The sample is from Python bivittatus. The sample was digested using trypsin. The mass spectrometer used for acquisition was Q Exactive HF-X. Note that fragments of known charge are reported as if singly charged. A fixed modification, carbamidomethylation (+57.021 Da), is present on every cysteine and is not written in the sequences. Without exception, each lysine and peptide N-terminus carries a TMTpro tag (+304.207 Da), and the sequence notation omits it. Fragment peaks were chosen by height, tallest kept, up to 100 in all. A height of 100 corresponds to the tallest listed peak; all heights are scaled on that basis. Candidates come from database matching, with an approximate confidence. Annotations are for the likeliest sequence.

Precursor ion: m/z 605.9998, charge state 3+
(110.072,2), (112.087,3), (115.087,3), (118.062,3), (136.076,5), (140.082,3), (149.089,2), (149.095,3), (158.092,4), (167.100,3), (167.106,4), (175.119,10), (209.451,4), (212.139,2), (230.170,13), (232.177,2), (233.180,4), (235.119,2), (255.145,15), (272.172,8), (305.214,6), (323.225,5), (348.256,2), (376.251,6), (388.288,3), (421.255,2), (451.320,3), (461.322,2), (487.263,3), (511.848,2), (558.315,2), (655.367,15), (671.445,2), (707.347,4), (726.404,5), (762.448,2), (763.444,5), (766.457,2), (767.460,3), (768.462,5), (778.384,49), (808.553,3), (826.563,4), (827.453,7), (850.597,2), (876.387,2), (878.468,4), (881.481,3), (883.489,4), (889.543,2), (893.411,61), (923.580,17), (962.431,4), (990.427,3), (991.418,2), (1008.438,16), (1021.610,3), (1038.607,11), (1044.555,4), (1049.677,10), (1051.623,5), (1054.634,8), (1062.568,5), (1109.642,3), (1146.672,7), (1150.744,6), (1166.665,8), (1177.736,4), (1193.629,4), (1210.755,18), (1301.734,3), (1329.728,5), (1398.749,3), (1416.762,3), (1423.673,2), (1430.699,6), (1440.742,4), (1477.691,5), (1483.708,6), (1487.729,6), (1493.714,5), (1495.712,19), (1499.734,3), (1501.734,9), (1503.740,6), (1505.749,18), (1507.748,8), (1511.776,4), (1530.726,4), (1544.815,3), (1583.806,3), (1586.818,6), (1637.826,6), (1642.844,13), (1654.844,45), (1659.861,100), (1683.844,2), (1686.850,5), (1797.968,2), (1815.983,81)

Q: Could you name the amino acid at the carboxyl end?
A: Arginine, R.

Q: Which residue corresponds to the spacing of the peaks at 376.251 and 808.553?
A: Between the peaks lies a gap of 432.302, matching lysine (K) with a TMTpro tag, for which the residue mass is 432.302.

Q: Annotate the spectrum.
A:
175.119: y1 +R
272.172: y2 +P
487.263: y4 +SQ
707.347: y6 +GY
778.384: y7 +A
893.411: y8 +D
1008.438: y9 +N[Deamidated]
1440.742: y10 +K
376.251: b1 +A
808.553: b2 +K
923.580: b3 +N[Deamidated]
1038.607: b4 +D
1109.642: b5 +A
1166.665: b6 +G
1329.728: b7 +Y
1416.762: b8 +S
1544.815: b9 +Q
158.092: y1-NH3
255.145: y2-NH3
876.387: y8-NH3
990.427: y9-H2O
991.418: y9-NH3
1398.749: b8-H2O
348.256: a1
1301.734: a7
1815.983: p
112.087: Imm-R-NH3
136.076: Imm-Y
305.214: whole tag

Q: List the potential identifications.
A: AKN[Deamidated]DAGYSQPR [confident, 99%]

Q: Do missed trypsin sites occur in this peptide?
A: Cleavage was missed after K2, for a total of 1.

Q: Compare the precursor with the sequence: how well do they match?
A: That is an error of +0.2 ppm, since the calculated m/z is 605.9997.

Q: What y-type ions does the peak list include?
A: y1, y2, y4, y6, y7, y8, y9 and y10.